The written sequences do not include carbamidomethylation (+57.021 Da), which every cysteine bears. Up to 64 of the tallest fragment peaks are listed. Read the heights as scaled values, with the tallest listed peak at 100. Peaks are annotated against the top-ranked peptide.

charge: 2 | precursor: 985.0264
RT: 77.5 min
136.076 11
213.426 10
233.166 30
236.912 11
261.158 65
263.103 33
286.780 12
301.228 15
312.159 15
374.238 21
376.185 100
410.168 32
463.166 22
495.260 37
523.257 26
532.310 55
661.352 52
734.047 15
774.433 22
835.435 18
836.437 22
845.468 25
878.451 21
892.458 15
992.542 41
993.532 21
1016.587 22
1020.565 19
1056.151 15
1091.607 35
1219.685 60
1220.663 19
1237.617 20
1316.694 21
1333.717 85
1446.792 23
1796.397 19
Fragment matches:
- 233.166: a2
- 261.158: b2
- 263.103: internal-FD
- 374.238: y3
- 376.185: b3
- 410.168: internal-FDF
- 495.260: a4
- 523.257: b4
- 532.310: y5
- 661.352: y6
- 774.433: y7
- 845.468: y8
- 878.451: b8
- 992.542: y9
- 1091.607: y10
- 1219.685: y12
- 1316.694: y13-NH3
- 1333.717: y13
- 1446.792: y14
Putative peptide: IFDFLNGAVFALEGTINK
Certainty: almost certain, 99%
Also possible: n/a
Formula: C93H141N21O26
Explained intensity: 72%
Backbone bonds with an ion: 12 of 17
Organism: Pseudoramibacter alactolyticus
Neutral mass: 1968.038 Da
Stretches of unproven order: I1-F2, G7-A8, G14-T15, I16-K18

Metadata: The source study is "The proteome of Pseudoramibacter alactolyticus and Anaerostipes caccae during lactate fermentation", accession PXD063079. Species listed for the study: Anaerostipes caccae and Pseudoramibacter alactolyticus. Mid-exponential cell pellets lysed by bead beating in deoxycholate/B-PER, TCA precipitation, reduction/alkylation, trypsin digestion, C18 tip cleanup; label-free nanoLC-MS/MS on Q Exactive, C18, positive mode, Top10 DDA. Sample conditions: material: cells; time: mid-exponential phase. Digest: trypsin. For these measurements the instrument was Q Exactive and fragmentation was done by HCD.